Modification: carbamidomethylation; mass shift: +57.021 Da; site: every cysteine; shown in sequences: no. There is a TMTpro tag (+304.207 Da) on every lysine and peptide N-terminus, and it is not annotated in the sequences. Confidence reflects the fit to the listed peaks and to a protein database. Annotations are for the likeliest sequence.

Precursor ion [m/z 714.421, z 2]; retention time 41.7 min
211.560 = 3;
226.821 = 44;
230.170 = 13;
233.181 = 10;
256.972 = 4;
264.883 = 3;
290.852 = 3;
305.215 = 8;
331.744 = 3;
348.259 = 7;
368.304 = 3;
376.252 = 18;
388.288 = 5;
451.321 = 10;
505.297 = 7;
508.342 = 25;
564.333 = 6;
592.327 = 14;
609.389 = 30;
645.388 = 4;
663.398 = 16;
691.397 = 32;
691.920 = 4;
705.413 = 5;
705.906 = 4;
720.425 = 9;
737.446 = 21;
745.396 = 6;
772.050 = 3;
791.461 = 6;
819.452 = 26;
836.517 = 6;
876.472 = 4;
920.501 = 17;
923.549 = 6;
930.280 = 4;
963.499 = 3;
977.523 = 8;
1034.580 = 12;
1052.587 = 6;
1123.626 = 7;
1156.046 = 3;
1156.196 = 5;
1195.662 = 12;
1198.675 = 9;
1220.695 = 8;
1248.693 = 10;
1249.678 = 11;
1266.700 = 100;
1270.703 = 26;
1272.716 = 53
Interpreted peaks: 691.40 [b(4)], 609.39 [y(3)], 819.45 [b(5)], 508.34 [y(2)], 737.45 [y(4)], 376.25 [b(1)], 920.50 [b(6)], 663.40 [a(4)], 592.33 [b(3)], 1034.58 [y(7)-H2O], 451.32 [y(1)], 720.43 [y(4)-NH3], 305.22 [cleaved tag], 977.52 [b(7)], 505.30 [b(2)], 348.26 [a(1)], 1052.59 [y(7)], 923.55 [y(6)], 791.46 [a(5)], 564.33 [a(3)], 836.52 [y(5)], 705.41 [precursor-H2O++], 705.91 [precursor-NH3++]
Peptide matches: {"AT(+27.99)SVQTGK": "90%"}
Modified residues: formylation on T2
Chemical formula: C49[13C]14H108N12[15N]4O20
Intensity explained: 45%
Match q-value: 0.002
Residues the ladder does not order: none

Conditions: The digesting enzyme was trypsin. The experiment used Orbitrap Fusion Lumos as its mass spectrometer.